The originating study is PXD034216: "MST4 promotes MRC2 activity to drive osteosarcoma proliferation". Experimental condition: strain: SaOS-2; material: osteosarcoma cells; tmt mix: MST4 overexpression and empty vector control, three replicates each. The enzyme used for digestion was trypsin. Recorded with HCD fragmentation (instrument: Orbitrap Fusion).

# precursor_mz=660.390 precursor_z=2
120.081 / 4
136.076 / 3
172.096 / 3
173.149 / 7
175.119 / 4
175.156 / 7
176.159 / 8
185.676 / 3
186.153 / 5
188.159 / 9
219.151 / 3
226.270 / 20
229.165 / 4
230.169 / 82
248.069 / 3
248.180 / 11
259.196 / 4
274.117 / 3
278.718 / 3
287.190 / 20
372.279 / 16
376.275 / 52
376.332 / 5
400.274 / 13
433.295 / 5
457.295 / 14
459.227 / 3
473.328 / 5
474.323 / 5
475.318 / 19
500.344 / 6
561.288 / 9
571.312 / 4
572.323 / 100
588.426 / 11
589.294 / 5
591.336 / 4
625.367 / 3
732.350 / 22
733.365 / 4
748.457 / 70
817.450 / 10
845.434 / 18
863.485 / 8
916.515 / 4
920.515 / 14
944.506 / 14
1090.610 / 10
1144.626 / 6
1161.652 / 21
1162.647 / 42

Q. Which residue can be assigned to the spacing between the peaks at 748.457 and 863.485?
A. They sit 115.028 apart, and that matches aspartate (D) (residue mass 115.027).

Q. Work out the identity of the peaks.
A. y1 (376.275), y3 (588.426), y4 (748.457), y5 (863.485), y6 (920.515), b1 (287.190), b2 (400.274), b3 (457.295), b4 (572.323), b5 (732.350), b6 (845.434), b7 (944.506), a1 (259.196), a2 (372.279), a7 (916.515), intact tag (230.169)

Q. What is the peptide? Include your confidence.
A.
- (+229.16)-GLGDC(+57.02)LVK(+229.16) - high, 99%

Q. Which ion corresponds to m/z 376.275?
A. The ion observed at m/z 376.275 is y1. It represents the last residue (K), charge 1+.

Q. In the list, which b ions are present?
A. b1, b2, b3, b4, b5, b6 and b7.

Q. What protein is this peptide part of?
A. ADP/ATP translocase 2 (SLC25A5, P05141), residues 156 to 163 (not unique: other genes encoding it, 1).

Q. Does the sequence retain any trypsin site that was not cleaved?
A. Zero missed sites.